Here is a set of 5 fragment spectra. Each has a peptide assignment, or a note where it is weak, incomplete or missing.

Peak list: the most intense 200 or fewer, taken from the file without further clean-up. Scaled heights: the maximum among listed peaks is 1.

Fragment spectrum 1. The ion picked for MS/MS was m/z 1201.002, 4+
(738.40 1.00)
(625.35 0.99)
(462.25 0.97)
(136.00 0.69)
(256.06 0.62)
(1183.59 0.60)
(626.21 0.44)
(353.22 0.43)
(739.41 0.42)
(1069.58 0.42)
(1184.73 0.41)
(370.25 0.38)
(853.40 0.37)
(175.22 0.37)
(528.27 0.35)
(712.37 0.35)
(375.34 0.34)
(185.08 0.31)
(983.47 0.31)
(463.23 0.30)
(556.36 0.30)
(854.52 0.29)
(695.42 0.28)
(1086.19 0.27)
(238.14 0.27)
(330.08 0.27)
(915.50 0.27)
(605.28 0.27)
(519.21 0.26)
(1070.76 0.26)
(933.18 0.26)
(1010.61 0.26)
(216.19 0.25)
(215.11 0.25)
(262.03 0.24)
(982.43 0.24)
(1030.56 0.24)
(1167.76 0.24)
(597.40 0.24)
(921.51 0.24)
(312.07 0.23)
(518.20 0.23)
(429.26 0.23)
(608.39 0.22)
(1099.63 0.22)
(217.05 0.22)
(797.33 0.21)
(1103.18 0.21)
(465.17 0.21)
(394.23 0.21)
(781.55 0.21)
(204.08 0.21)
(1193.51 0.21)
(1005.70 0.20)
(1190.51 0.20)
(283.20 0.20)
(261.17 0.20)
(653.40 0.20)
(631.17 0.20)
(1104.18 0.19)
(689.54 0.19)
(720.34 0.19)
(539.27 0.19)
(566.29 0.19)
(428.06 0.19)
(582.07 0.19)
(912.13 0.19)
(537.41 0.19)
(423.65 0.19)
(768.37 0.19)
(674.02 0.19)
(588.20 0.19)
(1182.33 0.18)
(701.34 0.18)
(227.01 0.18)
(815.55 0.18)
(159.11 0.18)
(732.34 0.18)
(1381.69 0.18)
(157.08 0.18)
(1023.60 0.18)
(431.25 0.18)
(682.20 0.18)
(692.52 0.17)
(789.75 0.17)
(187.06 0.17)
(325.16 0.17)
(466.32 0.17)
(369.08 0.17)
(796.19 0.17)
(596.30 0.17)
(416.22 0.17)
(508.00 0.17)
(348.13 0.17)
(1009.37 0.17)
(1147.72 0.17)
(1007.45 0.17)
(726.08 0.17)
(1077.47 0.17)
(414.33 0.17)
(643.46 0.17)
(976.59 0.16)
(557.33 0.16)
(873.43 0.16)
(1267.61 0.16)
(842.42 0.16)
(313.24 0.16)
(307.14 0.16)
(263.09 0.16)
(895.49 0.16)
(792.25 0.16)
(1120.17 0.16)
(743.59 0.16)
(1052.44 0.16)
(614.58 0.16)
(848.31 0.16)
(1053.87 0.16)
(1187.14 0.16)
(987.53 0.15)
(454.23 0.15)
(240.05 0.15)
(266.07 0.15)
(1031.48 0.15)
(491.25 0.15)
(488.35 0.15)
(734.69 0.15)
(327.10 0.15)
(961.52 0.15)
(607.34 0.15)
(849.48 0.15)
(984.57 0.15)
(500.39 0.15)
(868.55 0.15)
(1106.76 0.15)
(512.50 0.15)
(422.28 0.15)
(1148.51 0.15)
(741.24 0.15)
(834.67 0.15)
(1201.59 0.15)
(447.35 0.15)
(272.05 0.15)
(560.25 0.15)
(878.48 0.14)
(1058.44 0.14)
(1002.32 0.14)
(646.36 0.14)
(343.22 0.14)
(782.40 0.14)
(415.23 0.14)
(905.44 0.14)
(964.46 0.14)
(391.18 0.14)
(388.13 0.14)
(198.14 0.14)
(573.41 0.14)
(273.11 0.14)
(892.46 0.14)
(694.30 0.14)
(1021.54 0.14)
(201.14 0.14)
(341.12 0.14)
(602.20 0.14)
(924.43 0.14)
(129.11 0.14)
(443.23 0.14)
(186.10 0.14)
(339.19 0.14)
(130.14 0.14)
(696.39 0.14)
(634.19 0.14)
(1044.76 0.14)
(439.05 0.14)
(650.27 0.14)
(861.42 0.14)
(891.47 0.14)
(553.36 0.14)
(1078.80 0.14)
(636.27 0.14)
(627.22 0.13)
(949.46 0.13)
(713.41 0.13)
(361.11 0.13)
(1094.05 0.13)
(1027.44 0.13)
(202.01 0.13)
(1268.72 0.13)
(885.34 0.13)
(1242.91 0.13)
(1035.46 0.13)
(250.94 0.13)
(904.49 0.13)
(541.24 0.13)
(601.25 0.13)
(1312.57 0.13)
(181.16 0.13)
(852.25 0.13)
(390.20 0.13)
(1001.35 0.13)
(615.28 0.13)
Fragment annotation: no assignments
Putative peptide: not identified

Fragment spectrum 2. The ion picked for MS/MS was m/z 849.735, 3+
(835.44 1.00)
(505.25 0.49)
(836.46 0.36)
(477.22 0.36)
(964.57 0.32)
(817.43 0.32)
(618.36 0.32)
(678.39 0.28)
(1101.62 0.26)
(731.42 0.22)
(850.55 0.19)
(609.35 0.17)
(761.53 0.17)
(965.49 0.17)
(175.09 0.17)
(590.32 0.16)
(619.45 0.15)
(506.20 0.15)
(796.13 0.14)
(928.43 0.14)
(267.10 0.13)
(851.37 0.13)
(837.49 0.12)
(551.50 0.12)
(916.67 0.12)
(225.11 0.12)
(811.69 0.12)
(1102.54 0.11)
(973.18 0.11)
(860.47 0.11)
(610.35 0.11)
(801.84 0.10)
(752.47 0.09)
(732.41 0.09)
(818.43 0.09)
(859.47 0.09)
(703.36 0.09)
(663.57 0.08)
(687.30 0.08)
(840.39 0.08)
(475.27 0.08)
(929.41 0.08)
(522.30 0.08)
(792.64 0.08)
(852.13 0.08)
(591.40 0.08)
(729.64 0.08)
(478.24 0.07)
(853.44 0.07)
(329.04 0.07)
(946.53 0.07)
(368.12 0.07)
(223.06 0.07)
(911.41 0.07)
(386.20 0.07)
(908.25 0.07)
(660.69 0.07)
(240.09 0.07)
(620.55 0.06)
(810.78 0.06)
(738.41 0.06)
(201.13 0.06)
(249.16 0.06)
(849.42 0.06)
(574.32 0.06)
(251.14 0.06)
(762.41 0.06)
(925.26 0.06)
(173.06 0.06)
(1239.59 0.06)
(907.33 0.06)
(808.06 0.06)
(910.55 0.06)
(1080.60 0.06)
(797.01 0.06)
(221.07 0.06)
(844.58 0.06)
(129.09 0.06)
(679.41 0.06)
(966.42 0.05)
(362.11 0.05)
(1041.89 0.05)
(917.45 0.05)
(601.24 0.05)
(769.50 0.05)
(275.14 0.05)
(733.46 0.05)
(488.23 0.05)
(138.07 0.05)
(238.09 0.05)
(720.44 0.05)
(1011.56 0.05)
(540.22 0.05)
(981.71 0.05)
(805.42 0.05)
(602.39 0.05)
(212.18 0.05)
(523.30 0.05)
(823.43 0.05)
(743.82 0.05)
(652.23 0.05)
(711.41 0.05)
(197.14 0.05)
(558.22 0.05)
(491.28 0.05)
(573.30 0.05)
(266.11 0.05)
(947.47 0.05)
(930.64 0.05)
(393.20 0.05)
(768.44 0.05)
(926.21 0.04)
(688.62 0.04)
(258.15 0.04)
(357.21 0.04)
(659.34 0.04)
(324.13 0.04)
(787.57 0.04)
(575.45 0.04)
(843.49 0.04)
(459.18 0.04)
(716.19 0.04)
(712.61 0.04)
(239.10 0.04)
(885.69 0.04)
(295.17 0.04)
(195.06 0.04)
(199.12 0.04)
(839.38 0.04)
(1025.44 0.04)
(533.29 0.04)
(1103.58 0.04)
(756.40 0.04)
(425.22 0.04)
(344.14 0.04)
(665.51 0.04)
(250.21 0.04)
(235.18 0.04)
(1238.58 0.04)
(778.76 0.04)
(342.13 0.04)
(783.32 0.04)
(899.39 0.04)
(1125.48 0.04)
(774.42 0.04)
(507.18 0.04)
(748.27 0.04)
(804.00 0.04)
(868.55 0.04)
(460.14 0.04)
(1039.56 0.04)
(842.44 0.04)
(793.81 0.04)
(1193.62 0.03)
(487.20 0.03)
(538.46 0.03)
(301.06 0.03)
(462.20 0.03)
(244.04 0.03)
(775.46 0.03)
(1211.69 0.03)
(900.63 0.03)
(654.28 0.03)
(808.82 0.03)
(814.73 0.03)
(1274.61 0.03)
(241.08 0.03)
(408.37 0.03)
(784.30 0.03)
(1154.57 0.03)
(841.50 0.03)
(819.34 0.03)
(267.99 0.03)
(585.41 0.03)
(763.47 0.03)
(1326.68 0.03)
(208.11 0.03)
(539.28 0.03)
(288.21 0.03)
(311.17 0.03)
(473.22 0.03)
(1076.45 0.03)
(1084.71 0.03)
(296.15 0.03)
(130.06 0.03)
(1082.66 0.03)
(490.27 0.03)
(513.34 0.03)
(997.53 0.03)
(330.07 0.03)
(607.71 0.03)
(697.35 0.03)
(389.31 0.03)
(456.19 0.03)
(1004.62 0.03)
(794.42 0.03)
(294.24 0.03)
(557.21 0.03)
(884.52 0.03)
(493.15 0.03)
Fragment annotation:
175.09: y1
212.18: a2
240.09: b2
288.21: y2
368.12: b3
477.22: a4 or b12-H2O+++
505.25: b4
506.20: b4 isotope
522.30: y4
551.50: y9++
590.32: a5
609.35: y5
618.36: b5
619.45: b5 isotope
663.57: y11++
731.42: b6
732.41: b6 isotope
738.41: y6
752.47: y13-H2O++
761.53: y13++
796.13: y14-H3PO4++
817.43: parent-H3PO4+++
835.44: y7
836.46: y7 isotope
859.47: b7
916.67: y16-H3PO4++
928.43: b8-H3PO4
929.41: b8-H3PO4 isotope
964.57: y8
973.18: y17-H3PO4++
1101.62: y9
1102.54: y9 isotope
1211.69: b11-H3PO4
Putative peptide: (pyro)-QQQHLLQS(ph)PVSHHEPESPHLR [fair, 75%]; (pyro)-QQQHLLQSPVS(ph)HHEPESPHLR [speculative, 25%]
These differ only in where the modification sits.

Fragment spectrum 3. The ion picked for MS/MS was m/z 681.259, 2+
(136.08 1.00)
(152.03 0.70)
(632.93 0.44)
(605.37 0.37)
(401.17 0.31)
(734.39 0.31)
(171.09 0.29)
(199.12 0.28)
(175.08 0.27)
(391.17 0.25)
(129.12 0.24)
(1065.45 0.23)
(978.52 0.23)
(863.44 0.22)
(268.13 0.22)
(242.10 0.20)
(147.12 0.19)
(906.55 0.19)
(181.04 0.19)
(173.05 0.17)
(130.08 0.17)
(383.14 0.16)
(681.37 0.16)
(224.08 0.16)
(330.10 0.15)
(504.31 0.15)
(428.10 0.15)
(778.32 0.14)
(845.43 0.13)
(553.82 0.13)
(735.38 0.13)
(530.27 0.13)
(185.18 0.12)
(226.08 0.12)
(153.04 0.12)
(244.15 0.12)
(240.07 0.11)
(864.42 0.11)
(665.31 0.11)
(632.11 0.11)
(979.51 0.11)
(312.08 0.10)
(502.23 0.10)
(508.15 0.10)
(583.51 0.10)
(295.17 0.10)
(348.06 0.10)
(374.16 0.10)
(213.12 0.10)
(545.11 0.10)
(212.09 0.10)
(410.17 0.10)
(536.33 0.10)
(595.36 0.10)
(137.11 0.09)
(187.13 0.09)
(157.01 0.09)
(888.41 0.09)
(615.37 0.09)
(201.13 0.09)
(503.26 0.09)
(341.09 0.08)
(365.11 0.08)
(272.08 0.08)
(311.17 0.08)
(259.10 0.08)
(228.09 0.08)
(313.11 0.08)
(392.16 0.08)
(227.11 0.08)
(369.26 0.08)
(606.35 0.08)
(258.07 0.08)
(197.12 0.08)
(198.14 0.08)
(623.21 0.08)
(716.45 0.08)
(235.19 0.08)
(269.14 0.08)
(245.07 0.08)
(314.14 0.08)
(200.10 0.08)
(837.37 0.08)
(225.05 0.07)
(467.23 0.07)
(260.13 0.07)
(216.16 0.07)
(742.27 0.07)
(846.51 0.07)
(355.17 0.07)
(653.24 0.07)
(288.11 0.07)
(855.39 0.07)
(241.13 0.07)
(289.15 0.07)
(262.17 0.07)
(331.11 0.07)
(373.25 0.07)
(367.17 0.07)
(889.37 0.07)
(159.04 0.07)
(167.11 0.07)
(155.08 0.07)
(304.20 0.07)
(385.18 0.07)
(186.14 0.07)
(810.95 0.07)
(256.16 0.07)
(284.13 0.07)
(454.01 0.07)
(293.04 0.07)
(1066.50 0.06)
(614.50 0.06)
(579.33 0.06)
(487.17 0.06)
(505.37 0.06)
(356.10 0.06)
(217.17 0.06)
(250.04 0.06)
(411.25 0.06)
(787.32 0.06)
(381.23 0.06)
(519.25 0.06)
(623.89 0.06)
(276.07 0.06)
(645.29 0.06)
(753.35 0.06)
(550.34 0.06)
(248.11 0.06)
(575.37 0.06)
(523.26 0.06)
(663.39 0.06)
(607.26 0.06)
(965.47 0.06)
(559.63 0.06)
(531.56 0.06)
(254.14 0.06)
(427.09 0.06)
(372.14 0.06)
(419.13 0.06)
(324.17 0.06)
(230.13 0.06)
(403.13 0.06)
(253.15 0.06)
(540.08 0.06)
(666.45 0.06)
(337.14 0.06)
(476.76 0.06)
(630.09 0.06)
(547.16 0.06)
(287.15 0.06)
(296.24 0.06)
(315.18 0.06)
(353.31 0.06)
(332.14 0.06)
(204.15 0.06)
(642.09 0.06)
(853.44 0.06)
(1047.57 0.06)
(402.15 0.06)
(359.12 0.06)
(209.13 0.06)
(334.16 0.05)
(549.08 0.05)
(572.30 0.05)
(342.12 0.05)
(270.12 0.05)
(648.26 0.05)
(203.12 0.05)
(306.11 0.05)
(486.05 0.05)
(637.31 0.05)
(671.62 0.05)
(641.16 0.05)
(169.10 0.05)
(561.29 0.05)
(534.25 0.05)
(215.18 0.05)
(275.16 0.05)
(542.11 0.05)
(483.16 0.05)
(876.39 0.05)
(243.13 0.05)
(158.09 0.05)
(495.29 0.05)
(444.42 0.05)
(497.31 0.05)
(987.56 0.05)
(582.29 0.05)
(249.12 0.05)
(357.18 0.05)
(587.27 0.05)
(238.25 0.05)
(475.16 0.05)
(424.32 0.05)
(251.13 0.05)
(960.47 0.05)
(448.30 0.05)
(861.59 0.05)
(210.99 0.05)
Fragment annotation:
130.08: b1
175.08: y1
199.12: b2-H3PO4
304.20: y2
373.25: y3-H2O
374.16: y3-NH3
391.17: y3
392.16: y3 isotope
401.17: b4-H3PO4
402.15: b4-H3PO4 isotope
504.31: y4
505.37: y4 isotope
530.27: b5-H3PO4
605.37: y5
606.35: y5 isotope
734.39: y6
735.38: y6 isotope
845.43: y7-H2O
863.44: y7
864.42: y7 isotope
978.52: y8
979.51: y8 isotope
1065.45: y9
1066.50: y9 isotope
Putative peptide: (ac)-SS(ph)SDEETLSER [tentative, 55%]; (ac)-S(ph)SSDEETLSER [speculative, 30%]; (ac)-SSS(ph)DEETLSER [speculative, 10%]
These differ only in where the modification sits.

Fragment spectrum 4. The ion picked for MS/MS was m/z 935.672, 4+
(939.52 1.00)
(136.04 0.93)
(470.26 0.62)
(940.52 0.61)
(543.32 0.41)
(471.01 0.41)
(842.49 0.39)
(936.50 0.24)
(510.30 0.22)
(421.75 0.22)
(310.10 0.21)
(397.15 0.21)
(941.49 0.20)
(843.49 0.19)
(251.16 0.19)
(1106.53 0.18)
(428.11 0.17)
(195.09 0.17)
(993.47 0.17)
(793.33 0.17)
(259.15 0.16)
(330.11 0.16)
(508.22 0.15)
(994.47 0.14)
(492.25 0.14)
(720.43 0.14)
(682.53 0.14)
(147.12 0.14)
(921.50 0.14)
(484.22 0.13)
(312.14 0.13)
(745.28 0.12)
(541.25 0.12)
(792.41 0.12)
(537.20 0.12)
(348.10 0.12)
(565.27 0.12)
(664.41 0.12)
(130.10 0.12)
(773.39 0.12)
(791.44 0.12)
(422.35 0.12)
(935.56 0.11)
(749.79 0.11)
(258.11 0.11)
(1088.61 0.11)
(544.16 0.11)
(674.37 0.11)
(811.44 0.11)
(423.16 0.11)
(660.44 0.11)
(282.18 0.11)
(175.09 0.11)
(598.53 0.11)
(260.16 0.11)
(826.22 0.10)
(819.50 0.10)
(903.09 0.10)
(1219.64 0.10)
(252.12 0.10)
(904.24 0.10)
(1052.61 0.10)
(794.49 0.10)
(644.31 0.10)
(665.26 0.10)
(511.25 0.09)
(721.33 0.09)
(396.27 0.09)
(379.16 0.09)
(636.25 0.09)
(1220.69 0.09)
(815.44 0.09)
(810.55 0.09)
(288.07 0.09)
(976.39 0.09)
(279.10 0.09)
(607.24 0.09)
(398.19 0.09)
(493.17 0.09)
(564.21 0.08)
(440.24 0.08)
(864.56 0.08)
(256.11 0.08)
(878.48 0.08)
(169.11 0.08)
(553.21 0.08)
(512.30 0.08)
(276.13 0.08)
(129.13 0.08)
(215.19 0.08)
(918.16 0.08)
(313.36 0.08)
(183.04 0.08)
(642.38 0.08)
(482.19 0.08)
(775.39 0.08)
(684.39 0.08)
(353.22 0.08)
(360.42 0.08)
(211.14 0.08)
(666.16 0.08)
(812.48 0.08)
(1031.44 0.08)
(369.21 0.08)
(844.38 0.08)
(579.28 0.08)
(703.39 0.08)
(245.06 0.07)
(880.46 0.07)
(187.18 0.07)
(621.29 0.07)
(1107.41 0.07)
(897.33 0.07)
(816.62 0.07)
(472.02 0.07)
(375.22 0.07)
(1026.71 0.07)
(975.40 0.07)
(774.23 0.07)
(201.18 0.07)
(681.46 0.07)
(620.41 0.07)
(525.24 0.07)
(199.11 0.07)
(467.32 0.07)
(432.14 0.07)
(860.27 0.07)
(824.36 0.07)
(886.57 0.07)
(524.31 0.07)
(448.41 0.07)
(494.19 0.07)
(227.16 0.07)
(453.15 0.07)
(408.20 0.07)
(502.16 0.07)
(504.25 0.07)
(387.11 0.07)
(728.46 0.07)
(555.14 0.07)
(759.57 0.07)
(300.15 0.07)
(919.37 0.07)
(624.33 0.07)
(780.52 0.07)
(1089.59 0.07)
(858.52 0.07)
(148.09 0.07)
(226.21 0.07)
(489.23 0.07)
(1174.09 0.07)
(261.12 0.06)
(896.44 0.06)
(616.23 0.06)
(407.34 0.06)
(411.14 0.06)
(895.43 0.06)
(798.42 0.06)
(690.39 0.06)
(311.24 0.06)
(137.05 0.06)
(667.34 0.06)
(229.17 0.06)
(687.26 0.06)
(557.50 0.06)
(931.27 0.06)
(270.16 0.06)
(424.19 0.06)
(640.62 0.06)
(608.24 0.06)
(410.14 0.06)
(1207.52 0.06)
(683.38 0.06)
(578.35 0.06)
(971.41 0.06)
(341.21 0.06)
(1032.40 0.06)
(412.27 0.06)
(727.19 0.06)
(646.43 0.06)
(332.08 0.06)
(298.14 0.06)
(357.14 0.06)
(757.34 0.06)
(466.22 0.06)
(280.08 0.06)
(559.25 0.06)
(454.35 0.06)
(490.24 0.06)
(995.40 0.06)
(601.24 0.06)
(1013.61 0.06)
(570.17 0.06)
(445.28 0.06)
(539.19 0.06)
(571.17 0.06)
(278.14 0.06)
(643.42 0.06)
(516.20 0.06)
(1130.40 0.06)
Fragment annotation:
129.13: y1-H2O
130.10: y1-NH3
136.04: Y immonium
147.12: y1
195.09: b2
258.11: y2-H2O
259.15: y2-NH3
276.13: y2
310.10: b3
375.22: y3
396.27: b8++
470.26: y9++
492.25: b5-H2O
510.30: b5
511.25: b5 isotope
543.32: y5
544.16: y5 isotope
607.24: b6
644.31: y6
720.43: b7
773.39: b8-H2O
774.23: b8-H2O isotope
791.44: b8
842.49: y8
843.49: y8 isotope
878.48: b9
921.50: y9-H2O
939.52: y9
940.52: y9 isotope
993.47: b10
1052.61: y10
1106.53: b11
1107.41: b11 isotope
1219.64: b12
1220.69: b12 isotope
Putative peptide: GHDLSPLASDILTNT(ph)SGSM(ox)DEGDDYLPPTTPAVEK [speculative, 25%]; GHDLSPLASDILTNTS(ph)GSM(ox)DEGDDYLPPTTPAVEK [speculative, 20%]; GHDLSPLASDILTNTSGS(ph)M(ox)DEGDDYLPPTTPAVEK [speculative, 20%]; GHDLSPLASDILT(ph)NTSGSM(ox)DEGDDYLPPTTPAVEK [speculative, 20%]
These differ only in where the modification sits.

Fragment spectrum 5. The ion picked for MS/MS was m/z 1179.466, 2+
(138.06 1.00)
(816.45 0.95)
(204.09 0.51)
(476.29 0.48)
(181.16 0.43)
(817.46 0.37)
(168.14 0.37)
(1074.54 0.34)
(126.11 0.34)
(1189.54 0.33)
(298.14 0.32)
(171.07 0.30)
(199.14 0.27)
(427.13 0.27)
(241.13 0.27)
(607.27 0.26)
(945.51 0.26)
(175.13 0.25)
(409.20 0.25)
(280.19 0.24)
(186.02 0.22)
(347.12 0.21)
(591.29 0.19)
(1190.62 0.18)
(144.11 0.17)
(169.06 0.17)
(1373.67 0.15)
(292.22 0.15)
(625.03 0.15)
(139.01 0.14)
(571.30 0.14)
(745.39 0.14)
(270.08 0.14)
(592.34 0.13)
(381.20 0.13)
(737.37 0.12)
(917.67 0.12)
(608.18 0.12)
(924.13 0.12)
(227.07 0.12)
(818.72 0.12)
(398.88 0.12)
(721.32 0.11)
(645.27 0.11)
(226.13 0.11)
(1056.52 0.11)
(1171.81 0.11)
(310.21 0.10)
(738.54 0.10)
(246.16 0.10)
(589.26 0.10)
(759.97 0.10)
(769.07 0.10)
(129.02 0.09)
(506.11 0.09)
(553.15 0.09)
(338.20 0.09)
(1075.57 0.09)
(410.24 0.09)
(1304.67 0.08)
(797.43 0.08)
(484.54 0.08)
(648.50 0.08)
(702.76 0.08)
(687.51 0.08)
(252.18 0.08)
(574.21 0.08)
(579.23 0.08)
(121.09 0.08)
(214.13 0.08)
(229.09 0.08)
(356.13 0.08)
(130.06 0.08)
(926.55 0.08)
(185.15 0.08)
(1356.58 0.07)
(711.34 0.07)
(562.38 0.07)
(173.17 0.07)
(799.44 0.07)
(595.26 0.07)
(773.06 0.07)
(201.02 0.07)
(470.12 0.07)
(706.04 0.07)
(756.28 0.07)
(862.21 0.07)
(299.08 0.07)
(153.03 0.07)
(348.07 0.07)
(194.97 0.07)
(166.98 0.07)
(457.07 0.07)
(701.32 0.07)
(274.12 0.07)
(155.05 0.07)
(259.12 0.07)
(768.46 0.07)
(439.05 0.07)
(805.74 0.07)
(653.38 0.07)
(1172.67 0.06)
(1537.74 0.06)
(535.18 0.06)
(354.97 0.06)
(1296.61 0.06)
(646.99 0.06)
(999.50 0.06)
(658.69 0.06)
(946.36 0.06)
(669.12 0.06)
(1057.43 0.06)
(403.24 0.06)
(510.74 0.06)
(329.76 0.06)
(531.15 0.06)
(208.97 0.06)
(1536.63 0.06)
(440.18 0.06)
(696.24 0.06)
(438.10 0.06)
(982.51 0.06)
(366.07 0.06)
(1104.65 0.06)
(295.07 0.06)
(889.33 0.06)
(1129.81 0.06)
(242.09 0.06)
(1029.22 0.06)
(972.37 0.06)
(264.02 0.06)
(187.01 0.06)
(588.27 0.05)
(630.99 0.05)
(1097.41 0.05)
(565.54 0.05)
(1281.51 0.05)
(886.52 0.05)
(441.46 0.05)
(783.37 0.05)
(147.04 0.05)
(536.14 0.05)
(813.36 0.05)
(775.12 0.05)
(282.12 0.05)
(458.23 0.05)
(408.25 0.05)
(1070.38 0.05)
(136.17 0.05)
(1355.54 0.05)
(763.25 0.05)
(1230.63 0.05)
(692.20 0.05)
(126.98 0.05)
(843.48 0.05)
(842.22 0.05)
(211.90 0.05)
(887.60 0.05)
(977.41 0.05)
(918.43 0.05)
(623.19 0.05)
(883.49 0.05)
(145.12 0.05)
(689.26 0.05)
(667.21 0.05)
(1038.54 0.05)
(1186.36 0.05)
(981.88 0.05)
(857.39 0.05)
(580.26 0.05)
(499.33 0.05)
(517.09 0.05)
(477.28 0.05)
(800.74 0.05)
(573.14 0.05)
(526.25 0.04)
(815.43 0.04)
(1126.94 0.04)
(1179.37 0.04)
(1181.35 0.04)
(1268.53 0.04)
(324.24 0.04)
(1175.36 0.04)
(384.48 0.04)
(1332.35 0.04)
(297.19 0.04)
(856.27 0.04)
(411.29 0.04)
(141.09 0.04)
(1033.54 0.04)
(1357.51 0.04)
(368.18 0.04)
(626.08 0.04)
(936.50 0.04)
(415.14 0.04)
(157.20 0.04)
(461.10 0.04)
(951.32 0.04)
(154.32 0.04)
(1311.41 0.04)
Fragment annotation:
136.17: Y immonium
141.09: a2
169.06: b2
175.13: y1
246.16: y2
270.08: a3
280.19: b3-H2O
298.14: b3
347.12: y3
409.20: b4-H2O
410.24: b4-H2O isotope
427.13: b4
476.29: y4
477.28: y4 isotope
506.11: b5-H2O
591.29: y5
607.27: b6-H2O
608.18: b6-H2O isotope
769.07: y13-H3PO4++
799.44: y7-NH3
816.45: y7
817.46: y7 isotope
917.67: y16-H3PO4++ or y15++
945.51: y8
946.36: y8 isotope
1056.52: y9-H2O
1074.54: y9
1075.57: y9 isotope
1189.54: y10
1190.62: y10 isotope
1304.67: y11
1373.67: y12-H3PO4
1536.63: y13-H3PO4
1537.74: y13-H3PO4 isotope
Putative peptide: (-h2o)-EGEEPTVYS(ph)DDEEPKDETAR [good, 95%]

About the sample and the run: Derived from Mus musculus. Data acquired on Orbitrap Fusion Lumos. Fragment masses are of low resolution, good to about 0.5 m/z.